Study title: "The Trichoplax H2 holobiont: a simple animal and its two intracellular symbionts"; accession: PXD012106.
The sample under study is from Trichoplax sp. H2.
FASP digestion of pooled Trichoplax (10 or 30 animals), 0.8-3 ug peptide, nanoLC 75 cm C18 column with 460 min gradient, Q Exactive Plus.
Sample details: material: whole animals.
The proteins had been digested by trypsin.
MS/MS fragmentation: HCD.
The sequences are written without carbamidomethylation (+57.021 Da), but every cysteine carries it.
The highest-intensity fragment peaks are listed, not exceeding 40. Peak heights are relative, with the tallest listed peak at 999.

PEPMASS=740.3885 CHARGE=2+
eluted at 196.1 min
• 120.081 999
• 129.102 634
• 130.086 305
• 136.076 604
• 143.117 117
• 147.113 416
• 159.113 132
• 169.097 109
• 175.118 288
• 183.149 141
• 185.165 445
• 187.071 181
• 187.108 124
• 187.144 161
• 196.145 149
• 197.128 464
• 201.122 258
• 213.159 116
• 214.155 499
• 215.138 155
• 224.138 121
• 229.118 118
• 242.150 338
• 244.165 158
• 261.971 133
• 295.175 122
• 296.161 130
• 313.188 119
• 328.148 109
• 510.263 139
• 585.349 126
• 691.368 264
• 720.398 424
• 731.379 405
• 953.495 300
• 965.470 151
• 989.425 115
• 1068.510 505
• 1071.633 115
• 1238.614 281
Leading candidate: QLAVDYVSSQLEK (prob. 0.99)
Calculated monoisotopic mass: 1478.7617 Da; Precursor mass error: +0.5 ppm; Bonds covered: 6 of 12; Source protein: Pre-mRNA-splicing factor Syf1/CRNKL1-like C-terminal HAT-repeats domain-containing protein (TRIADDRAFT_32523, B3SB30); Order taken from the database: Q1-L2, Y6-V7, S8-E12
Assigned peaks: y1-H2O = 129.102, y1-NH3 = 130.086, imm. Y = 136.076, y1 = 147.113, int(VS-CO) = 159.113, int(VS-H2O) = 169.097, int(VS) = 187.108, a2 = 214.155, b2-H2O = 224.138, b2 = 242.150, b3-H2O = 295.175, b3-NH3 = 296.161, b3 = 313.188, b5-NH3 = 510.263, y6 = 691.368, precursor-H2O 2+ = 731.379, y8 = 953.495, y9 = 1068.510, y11 = 1238.614